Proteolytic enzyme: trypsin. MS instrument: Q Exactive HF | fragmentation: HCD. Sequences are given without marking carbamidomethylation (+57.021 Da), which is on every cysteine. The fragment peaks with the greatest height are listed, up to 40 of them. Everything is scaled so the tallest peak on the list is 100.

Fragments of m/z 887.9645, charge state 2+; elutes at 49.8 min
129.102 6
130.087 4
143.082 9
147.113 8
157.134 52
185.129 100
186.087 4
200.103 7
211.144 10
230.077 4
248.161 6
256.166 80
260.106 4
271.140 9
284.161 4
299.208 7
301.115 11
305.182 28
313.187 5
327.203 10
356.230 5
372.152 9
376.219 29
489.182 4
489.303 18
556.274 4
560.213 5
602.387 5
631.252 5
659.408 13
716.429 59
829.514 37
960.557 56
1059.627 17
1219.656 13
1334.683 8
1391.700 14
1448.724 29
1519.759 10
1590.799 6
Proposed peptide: ALAAGGDCVMLGGLLAGTK, 0.99
Modifications: only the fixed ones
Elemental formula: C75H131N21O24S2
Theoretical neutral mass: 1773.9117 Da
Precursor error: +1.5 ppm
Matched intensity: 93%
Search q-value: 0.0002
Order not shown by the fragments: A1-L2
Peak labels: 185.129 b2, 256.166 b3, 716.429 y8, 960.557 y10, 157.134 a2, 829.514 y9, 1448.724 y15, 376.219 y4, 305.182 y3, 489.303 y5, 1059.627 y11, 1391.700 y14, 1219.656 y12, 659.408 y7, 301.115 int(AGGD), 1519.759 y16, 327.203 b4, 143.082 int(AA), 147.113 y1, 1334.683 y13, 200.103 int(AAG), 299.208 a4, 1590.799 y17, 248.161 y2, 129.102 y1-H2O, 602.387 y6, 313.187 int(LAAG), 130.087 y1-NH3, 230.077 int(GGD), 260.106 int(CV), 556.274 b7, 186.087 int(AGG)